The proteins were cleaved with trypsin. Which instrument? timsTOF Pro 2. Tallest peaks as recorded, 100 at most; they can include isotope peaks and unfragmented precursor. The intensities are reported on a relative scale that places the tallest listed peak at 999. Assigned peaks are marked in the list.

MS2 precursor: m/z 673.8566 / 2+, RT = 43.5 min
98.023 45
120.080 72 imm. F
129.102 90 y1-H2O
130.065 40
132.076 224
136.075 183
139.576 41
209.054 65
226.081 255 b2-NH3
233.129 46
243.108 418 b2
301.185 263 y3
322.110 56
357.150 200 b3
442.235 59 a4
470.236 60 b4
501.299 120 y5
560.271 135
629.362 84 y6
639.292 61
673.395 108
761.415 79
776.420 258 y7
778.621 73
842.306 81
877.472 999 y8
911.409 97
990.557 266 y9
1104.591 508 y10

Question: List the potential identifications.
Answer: {"NQNITFQSIGPK": "99%"}

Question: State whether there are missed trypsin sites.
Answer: Missed sites: 0.